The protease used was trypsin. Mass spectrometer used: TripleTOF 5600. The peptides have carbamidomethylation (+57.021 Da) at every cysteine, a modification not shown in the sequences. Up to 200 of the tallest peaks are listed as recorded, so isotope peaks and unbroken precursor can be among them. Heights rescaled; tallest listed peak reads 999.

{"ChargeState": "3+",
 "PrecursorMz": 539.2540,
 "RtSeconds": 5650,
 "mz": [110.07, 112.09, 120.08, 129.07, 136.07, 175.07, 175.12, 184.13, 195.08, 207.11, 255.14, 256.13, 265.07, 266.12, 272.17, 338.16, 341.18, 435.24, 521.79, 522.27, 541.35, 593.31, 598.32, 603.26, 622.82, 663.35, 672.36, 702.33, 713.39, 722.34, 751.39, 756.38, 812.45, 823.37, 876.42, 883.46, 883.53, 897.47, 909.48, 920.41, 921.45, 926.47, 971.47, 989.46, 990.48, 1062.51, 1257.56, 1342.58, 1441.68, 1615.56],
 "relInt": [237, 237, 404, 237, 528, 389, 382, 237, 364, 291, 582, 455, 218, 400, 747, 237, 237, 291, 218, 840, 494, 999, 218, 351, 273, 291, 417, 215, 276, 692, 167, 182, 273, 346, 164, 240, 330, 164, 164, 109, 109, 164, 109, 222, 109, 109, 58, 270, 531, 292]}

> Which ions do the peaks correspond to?
y1 (175.12) | y2 (272.17) | y3 (435.24) | y4 (522.27) | y5 (593.31) | y6 (722.34) | y12 (1441.68) | y2-NH3 (255.14) | y9-H3PO4 (989.46) | y11-H3PO4^2 (622.82) | y12-H3PO4^2 (672.36) | b3-H2O (256.13) | b6-H3PO4 (598.32) | imm R-NH3 (112.09)

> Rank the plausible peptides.
SSVVRS[Phospho]PTEASYPR
Match probability: 95%

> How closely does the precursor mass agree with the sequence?
The m/z should be 539.2540 in theory, so the error is -0.1 ppm.

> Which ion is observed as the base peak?
That peak, m/z 593.31, is y5: the last 5 residues (ASYPR), charge 1+.

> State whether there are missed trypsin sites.
Cleavage was missed after R5, for a total of 1.

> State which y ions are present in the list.
y1, y2, y3, y4, y5, y6 and y12.